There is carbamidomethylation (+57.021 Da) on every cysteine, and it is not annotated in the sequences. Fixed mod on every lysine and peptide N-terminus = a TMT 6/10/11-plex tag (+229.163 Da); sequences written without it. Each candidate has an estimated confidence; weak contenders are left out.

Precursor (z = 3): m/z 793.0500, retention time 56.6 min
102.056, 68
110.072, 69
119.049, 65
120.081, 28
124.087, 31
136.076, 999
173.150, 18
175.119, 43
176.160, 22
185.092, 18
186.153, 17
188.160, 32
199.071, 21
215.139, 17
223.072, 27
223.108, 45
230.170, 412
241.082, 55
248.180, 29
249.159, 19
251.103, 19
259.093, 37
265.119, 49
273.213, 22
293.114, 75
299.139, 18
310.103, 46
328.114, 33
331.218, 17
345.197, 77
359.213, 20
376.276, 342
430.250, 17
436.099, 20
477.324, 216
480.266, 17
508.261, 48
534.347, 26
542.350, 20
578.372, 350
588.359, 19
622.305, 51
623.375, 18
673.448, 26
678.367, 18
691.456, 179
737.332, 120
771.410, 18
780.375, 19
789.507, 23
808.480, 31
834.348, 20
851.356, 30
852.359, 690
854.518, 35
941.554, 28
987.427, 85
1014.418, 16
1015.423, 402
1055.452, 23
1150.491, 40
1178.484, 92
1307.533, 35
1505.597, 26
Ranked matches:
1) DYNDDYYEESYLTTK	high
Modified residues: only the fixed ones | Calculated mass: 2376.1051 Da | Precursor mass error: +9.7 ppm | Explained intensity: 84% | Cleavages seen: 14 of 14 | Source protein: Emerin (Emd, O08579) | Location: 90-104 | Precursor neutral mass: 2376.128 Da
Identified fragments:
102.056, 68 = imm E
110.072, 69 = unassigned
119.049, 65 = unassigned
120.081, 28 = unassigned
124.087, 31 = unassigned
136.076, 999 = imm Y
173.150, 18 = unassigned
175.119, 43 = unassigned
176.160, 22 = unassigned
185.092, 18 = unassigned
186.153, 17 = unassigned
188.160, 32 = unassigned
199.071, 21 = unassigned
215.139, 17 = LT internal
223.072, 27 = unassigned
223.108, 45 = SY-CO internal
230.170, 412 = intact tag
241.082, 55 = EE-H2O internal
248.180, 29 = unassigned
249.159, 19 = unassigned
251.103, 19 = SY internal
259.093, 37 = EE internal
265.119, 49 = YE-CO internal
273.213, 22 = unassigned
293.114, 75 = YE internal
299.139, 18 = unassigned
310.103, 46 = unassigned
328.114, 33 = unassigned
331.218, 17 = unassigned
345.197, 77 = b1
359.213, 20 = unassigned
376.276, 342 = y1
430.250, 17 = unassigned
436.099, 20 = unassigned
477.324, 216 = y2
480.266, 17 = a2
508.261, 48 = b2
534.347, 26 = unassigned
542.350, 20 = unassigned
578.372, 350 = y3
588.359, 19 = unassigned
622.305, 51 = b3
623.375, 18 = unassigned
673.448, 26 = y4-H2O
678.367, 18 = unassigned
691.456, 179 = y4
737.332, 120 = b4
771.410, 18 = unassigned
780.375, 19 = unassigned
789.507, 23 = unassigned
808.480, 31 = unassigned
834.348, 20 = b5-H2O
851.356, 30 = unassigned
852.359, 690 = b5
854.518, 35 = y5
941.554, 28 = y6
987.427, 85 = a6
1014.418, 16 = unassigned
1015.423, 402 = b6
1055.452, 23 = unassigned
1150.491, 40 = a7
1178.484, 92 = b7
1307.533, 35 = b8
1505.597, 26 = b10-H2O

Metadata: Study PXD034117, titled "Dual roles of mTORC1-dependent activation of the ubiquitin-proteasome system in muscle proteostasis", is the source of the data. The sample was taken from Mus musculus. enzyme=trypsin. Which instrument? Q Exactive HF.